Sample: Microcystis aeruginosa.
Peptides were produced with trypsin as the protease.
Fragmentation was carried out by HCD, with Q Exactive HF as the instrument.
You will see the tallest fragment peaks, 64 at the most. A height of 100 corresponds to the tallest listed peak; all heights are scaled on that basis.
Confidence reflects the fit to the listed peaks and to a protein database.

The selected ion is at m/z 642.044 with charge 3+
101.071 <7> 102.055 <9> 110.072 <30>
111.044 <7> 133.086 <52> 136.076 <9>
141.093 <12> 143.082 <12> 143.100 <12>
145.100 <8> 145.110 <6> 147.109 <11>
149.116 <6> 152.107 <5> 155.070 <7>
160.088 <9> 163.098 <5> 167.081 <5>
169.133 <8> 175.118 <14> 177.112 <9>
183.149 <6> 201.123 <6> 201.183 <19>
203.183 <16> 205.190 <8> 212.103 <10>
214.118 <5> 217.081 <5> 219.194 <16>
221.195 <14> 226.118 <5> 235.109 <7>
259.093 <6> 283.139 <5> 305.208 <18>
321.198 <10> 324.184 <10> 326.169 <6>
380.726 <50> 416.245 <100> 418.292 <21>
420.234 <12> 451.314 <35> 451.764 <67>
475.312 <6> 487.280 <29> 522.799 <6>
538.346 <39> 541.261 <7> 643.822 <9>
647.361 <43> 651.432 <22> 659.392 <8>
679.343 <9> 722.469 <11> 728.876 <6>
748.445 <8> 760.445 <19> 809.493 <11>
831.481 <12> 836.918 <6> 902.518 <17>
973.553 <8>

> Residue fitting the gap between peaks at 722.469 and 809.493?
The residue matching the gap of 87.024 is serine (S), residue mass 87.032.

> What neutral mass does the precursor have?
1923.110 Da, calculated as (m/z − 1.00728) × 3.

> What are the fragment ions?
mz,ion
214.118,int. AAA
305.208,intact tag
420.234,b1+
451.314,y1+
538.346,y2+
647.361,b3+
651.432,y3+
722.469,y4+
760.445,b4+
809.493,y5+
831.481,b5+
902.518,b6+
973.553,b7+

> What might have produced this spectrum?
1. (itraq8)-DINIAAAAASALSK(itraq8)	near certain

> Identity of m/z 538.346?
The m/z 538.346 peak is y2+, meaning the last 2 residues (SK), charge 1+.